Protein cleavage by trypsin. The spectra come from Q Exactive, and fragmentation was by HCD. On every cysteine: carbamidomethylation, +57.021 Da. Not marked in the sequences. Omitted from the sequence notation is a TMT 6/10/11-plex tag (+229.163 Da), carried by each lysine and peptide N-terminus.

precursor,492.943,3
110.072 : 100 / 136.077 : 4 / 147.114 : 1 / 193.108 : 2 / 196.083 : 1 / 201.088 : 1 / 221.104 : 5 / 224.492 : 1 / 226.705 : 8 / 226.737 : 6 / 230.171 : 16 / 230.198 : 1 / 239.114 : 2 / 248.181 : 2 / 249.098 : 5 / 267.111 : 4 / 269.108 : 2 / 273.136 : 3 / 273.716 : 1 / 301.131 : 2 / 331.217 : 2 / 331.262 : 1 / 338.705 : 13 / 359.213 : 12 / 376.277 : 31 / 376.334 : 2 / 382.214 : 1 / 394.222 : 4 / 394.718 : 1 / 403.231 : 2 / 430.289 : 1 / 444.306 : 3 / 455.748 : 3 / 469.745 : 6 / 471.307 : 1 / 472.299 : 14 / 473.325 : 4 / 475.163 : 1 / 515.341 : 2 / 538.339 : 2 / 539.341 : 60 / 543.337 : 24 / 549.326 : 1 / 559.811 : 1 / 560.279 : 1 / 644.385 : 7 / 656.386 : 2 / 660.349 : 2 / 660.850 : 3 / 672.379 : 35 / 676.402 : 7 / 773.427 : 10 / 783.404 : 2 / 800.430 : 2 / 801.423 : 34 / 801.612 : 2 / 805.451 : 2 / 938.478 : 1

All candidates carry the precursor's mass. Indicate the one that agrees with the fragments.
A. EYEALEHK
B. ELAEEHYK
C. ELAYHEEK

Best fit: B
b and y ions with a match: 3 for A, 13 for B and 5 for C.

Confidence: 90%
Fragment matches: 110.072 imm. H, 136.077 imm. Y, 201.088 int(AE), 230.171 tag ion, 239.114 int(EH-28), 249.098 int(EH-18), 267.111 int(EH), 273.136 int(HY-28), 301.131 int(HY), 331.217 a1, 338.705 y3^2+, 359.213 b1, 376.277 y1, 394.222 y4-18^2+, 394.718 y4-18^2+ isotope, 444.306 a2, 469.745 b6^2+, 472.299 b2, 515.341 a3, 539.341 y2, 543.337 b3, 559.811 y7^2+, 644.385 a4, 672.379 b4, 676.402 y3, 773.427 a5, 801.423 b5, 805.451 y4, 938.478 b6